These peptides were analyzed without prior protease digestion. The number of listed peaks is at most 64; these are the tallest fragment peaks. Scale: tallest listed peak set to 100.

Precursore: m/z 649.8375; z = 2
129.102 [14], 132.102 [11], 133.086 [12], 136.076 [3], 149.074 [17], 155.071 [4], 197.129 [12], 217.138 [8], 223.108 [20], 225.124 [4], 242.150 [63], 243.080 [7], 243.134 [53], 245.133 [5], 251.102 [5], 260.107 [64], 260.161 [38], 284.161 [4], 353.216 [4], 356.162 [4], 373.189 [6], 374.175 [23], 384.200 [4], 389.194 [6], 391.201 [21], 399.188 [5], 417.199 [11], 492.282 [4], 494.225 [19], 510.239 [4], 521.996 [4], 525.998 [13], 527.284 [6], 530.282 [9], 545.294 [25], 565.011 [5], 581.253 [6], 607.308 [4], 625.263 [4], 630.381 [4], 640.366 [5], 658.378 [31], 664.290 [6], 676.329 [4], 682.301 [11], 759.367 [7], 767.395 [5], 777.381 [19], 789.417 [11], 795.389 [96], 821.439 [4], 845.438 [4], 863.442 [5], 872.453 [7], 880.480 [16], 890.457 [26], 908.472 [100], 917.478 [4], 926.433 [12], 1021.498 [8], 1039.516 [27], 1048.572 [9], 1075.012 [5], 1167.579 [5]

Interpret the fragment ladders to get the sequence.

The precursor at m/z 649.8375 with charge 2+ has a neutral mass of 1297.660 Da.

Reading the y ions from the C-terminus, with water plus a proton (19.018) as the start:
y1 132.102: +113.084 = L/I
y2 260.161: +128.059 = Q
y3 391.201: +131.040 = M
y? 1048.572: +657.371 = a stretch of undetermined residues
From the last y ion to the intact peptide (MH+): 250.10 = a gap that fits C + F, or S + Y (order open)

From the N-terminus, the b series, with one proton (1.007) as its origin:
b2 251.102: +250.095 = a gap that fits C + F, or S + Y (order open)
b4 494.225: +243.123 = a gap that fits D + K, or R + S (order open)
b5 581.253: +87.028 = S
b6 682.301: +101.048 = T
b7 795.389: +113.088 = L/I
b8 908.472: +113.083 = L/I
b9 1039.516: +131.044 = M
b10 1167.579: +128.063 = Q
Last b -> MH+ - H2O (whole peptide): 113.08 = L/I

That gives <gap 250.095><gap 243.123>STLLMQL; these steps do not settle the rest. L stands for leucine or isoleucine, which have the same mass.

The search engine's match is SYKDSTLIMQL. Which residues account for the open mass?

SY accounts for the 250.095 gap (calc. 250.095).
KD accounts for the 243.123 gap (calc. 243.122).
The whole peptide comes to 1297.659 Da, against 1297.660 measured.

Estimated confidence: very high
Fragment annotation: 132.102 -> y1, 260.161 -> y2, 391.201 -> y3, 1048.572 -> y9, 251.102 -> b2, 494.225 -> b4, 581.253 -> b5, 682.301 -> b6, 795.389 -> b7, 908.472 -> b8, 1039.516 -> b9, 1167.579 -> b10, 242.150 -> y2-18, 243.134 -> y2-17, 373.189 -> y3-18, 374.175 -> y3-17, 664.290 -> b6-18, 777.381 -> b7-18, 389.194 -> b7-18^2+, 890.457 -> b8-18, 1021.498 -> b9-18, 223.108 -> a2, 767.395 -> a7, 880.480 -> a8, 217.138 -> int(IM-28), 245.133 -> int(IM), 260.107 -> int(MQ), 417.199 -> int(DSTL), 136.076 -> Y immonium